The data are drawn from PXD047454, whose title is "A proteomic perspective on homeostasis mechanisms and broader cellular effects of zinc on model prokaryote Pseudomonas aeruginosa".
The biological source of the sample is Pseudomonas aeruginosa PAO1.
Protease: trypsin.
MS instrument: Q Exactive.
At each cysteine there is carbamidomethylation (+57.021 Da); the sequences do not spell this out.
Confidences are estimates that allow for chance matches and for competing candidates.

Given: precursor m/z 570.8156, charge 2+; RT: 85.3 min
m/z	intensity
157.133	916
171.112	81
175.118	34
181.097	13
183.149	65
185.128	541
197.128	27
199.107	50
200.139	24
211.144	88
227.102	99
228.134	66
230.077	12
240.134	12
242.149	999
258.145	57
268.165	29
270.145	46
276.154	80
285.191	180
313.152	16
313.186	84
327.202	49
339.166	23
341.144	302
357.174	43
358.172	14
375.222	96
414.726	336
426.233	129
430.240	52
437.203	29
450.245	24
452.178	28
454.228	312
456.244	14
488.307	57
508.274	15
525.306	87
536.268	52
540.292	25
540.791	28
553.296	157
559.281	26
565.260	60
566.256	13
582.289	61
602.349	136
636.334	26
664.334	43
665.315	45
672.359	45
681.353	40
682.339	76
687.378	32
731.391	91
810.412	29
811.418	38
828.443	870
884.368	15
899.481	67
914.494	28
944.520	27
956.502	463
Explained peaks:
y2	276.154
y3	375.222
y4	488.307
y5	602.349
y6	731.391
y7	828.443
y7^2+	414.726
y8	899.481
y8^2+	450.245
y9	956.502
b2	185.128
b3	242.149
b4	313.186
y2-18	258.145
y7-17	811.418
a2	157.133
a4	285.191
internal LG	171.112
internal PE-28	199.107
internal NL-28	200.139
internal PE	227.102
internal NL	228.134
internal NLV	327.202
internal ENL-18	339.166
internal PEN	341.144
internal ENL	357.174
internal PENL	454.228
internal ENLV	456.244
internal PENLV	553.296
internal PENLVE	682.339
Peptide call: ALGAPENLVEK
Match confidence: near certain, 99%
Precursor error: -1.7 ppm | Explained intensity: 83% | Protein's organism: Pseudomonas aeruginosa | Observed mass: 1139.617 Da | Stretches of unproven order: A1-L2, E10-K11